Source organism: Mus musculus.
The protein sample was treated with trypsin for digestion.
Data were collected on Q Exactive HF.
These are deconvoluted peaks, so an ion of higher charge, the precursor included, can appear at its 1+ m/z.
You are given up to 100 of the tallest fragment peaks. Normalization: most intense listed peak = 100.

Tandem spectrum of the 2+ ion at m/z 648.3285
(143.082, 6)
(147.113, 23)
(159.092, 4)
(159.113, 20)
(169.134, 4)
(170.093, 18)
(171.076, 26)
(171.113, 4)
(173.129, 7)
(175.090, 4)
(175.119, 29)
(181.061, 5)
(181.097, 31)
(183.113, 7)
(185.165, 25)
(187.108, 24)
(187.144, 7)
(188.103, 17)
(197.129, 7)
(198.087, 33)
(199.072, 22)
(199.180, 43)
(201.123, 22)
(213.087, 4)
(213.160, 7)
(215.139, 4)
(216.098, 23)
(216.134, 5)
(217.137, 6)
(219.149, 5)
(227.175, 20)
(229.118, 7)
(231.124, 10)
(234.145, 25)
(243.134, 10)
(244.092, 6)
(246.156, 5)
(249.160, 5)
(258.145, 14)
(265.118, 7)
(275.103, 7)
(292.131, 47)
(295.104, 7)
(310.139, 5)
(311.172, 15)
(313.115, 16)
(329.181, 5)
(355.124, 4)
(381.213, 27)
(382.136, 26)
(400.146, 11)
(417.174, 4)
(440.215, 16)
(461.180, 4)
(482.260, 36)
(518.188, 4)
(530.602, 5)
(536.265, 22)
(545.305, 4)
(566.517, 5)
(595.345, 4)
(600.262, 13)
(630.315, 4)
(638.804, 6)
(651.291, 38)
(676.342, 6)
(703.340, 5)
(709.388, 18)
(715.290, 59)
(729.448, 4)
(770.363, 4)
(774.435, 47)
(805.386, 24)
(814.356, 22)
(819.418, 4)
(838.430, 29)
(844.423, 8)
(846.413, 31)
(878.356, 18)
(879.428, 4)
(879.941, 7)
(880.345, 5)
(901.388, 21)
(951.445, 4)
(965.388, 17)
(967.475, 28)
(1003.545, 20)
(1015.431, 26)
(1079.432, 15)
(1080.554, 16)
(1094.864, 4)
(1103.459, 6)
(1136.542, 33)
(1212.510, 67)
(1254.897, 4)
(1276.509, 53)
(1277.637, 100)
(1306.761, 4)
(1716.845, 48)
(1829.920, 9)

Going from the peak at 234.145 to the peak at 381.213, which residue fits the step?
A gap of 147.068 fits phenylalanine (F), residue mass 147.068.

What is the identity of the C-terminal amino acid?
K (lysine).

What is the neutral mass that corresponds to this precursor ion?
(m/z − 1.00728) × 2 = 1294.642 Da.

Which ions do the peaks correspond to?
147.113: y1 +K; 234.145: y2 +S; 381.213: y3 +F; 482.260: y4 +T; 595.345: y5 +I; 709.388: y6 +N; 838.430: y7 +E; 967.475: y8 +E; 1080.554: y9 +L; 216.098: b2 +QS; 329.181: b3 +L; 216.134: y2-18; 198.087: b2-18; 199.072: b2-17; 311.172: b3-18; 440.215: b4-18; 188.103: a2

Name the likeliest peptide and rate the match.
QSLEENITFSK - very strong